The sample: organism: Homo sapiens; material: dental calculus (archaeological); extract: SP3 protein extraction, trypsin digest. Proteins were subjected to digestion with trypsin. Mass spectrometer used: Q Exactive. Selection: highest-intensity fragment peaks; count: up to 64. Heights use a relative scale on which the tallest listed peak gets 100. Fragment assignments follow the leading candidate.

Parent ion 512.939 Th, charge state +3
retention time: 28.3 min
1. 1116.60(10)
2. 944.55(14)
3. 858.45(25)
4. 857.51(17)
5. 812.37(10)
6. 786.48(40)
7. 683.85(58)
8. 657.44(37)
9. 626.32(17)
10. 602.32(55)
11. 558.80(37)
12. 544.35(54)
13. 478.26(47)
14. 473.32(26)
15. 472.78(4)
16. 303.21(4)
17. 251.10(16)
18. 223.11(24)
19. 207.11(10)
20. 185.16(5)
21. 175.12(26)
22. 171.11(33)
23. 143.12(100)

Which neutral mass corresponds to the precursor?
Neutral mass: 1535.795 Da; formula: (m/z − 1.00728) × 3.

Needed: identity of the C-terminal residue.
Arginine [R].

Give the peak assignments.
{"143.12": "a2", "171.11": "b2", "175.12": "y1", "223.11": "internal YS-CO", "251.10": "internal YS", "303.21": "y2", "472.78": "y9++", "473.32": "y4", "544.35": "y5", "558.80": "y11++", "602.32": "y12++", "657.44": "y6", "683.85": "y13++", "786.48": "y7", "857.51": "y8", "944.55": "y9", "1116.60": "y11"}

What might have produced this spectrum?
AVYSGDSAELAAVKR 0.99

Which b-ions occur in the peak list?
b2.

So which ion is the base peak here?
At m/z 143.12 the ion is a2, which denotes the first 2 residues (AV), charge 1+, minus CO.

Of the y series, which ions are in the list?
y1, y2, y4, y5, y6, y7, y8, y9, y11, y12 and y13.